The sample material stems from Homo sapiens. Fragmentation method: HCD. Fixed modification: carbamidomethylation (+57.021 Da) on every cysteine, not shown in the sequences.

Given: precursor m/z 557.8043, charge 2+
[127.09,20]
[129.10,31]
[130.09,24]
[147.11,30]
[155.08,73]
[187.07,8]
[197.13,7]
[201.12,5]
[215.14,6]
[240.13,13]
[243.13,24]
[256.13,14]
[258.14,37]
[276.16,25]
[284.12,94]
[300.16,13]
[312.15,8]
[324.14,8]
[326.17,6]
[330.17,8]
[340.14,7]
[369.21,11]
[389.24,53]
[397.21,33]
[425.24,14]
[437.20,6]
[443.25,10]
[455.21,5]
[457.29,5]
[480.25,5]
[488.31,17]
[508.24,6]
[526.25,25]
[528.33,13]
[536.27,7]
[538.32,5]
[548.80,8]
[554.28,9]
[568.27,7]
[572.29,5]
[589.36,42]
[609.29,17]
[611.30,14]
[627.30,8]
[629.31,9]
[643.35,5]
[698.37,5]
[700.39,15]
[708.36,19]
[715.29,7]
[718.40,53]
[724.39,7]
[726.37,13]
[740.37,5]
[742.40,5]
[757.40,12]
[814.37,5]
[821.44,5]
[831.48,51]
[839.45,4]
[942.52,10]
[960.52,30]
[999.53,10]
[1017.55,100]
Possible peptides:
1. PGQ(+0.98)LETVLEK, 99%
Modified residues: deamidation on Q3
Matched intensity: 83%
Measured neutral mass: 1113.594 Da
Annotation: 127.09 is a2+, 129.10 is y1-H2O+, 130.09 is y1-NH3+, 147.11 is y1+, 155.08 is b2+, 187.07 is int. GQ(+0.98), 201.12 is int. TV, 215.14 is int. Q(+0.98)L-CO, 243.13 is int. Q(+0.98)L, 256.13 is a3+, 258.14 is y2-H2O+, 276.16 is y2+, 284.12 is b3+, 300.16 is int. GQ(+0.98)L, 312.15 is int. ETV-H2O, 330.17 is int. ETV, 369.21 is a4+, 389.24 is y3+, 397.21 is b4+, 443.25 is int. LETV, 488.31 is y4+, 508.24 is b5-H2O+, 526.25 is b5+, 548.80 is p-H2O++, 589.36 is y5+, 609.29 is b6-H2O+, 627.30 is b6+, 698.37 is a7+, 700.39 is y6-H2O+, 708.36 is b7-H2O+, 718.40 is y6+, 726.37 is b7+, 821.44 is b8-H2O+, 831.48 is y7+, 839.45 is b8+, 942.52 is y8-H2O+, 960.52 is y8+, 999.53 is y9-H2O+, 1017.55 is y9+